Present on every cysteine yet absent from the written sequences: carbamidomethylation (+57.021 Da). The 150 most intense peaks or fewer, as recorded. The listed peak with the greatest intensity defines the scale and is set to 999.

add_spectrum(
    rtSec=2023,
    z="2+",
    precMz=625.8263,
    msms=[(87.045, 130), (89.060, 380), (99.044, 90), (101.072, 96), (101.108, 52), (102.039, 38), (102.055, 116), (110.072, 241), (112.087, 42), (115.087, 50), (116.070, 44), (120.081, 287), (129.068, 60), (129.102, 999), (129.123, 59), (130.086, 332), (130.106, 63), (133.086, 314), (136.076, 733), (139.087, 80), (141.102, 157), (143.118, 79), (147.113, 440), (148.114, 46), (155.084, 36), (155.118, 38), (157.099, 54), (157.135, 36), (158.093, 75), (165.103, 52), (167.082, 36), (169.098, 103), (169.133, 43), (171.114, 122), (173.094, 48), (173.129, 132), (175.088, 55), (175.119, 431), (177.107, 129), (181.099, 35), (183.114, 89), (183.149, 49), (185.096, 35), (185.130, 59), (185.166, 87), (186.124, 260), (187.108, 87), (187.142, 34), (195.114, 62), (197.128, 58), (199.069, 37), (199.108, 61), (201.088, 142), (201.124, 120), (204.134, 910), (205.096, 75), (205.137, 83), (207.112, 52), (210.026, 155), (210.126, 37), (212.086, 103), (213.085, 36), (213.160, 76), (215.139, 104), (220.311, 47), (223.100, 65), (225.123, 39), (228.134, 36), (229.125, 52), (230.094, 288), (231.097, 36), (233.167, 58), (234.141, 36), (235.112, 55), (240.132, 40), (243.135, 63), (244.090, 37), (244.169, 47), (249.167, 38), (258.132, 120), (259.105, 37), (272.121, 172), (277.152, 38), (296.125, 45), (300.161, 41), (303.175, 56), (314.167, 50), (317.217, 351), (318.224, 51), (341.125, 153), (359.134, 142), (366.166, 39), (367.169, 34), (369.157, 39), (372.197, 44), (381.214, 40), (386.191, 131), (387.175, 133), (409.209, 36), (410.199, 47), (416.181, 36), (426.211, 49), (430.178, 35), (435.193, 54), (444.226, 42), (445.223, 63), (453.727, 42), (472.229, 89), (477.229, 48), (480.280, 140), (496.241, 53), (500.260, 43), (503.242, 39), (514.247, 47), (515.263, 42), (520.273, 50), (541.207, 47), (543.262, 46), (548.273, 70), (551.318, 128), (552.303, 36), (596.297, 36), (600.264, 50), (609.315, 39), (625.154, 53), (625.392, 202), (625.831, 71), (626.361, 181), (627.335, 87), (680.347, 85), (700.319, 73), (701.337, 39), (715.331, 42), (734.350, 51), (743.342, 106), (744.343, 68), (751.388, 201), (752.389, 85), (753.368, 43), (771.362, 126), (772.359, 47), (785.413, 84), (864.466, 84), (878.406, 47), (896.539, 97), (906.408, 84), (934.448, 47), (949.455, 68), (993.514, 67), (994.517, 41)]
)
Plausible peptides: {"M[Oxidation]KE[Dehydrated]IAEAYLGK": 0.85}
Modifications: oxidation on M1 and dehydration on E3
Intensity explained: 41%
Bonds covered: 9 of 10
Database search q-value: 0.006
From protein: Heat shock cognate 71 kDa protein (Hspa8, P63017)
Organism: Mus musculus
Observed mass: 1249.638 Da
Interpreted peaks: imm. K (101.108), imm. E (102.055), y1-18 (129.102), y1-17 (130.086), y1-18 isotope (130.106), imm. Y (136.076), y1 (147.113), y1 isotope (148.114), y2-18 (186.124), y2-17 (187.108), y2 (204.134), y2 isotope (205.137), b2-18 (258.132), AEA internal (272.121), y3 (317.217), y3 isotope (318.224), b3-18 (369.157), b7^2 (386.191), b3 (387.175), y4 (480.280), b4 (500.260), b9-18^2 (515.263), y5 (551.318), y10^2 (552.303), y6 (680.347), b6 (700.319), y7 (751.388), y7 isotope (752.389), b7-18 (753.368), b7 (771.362), b7 isotope (772.359), y8 (864.466), b8 (934.448)

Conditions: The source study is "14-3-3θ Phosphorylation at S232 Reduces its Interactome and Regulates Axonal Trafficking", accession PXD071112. The analysed material came from Mus musculus. Conditions of this sample: material: cerebral cortex; genotype: Cre control; sex: female; time: 3 months of age; extract: anti-14-3-3θ immunoprecipitation. Digestion was done with trypsin. Spectra from LTQ Orbitrap Velos, fragmentation method HCD.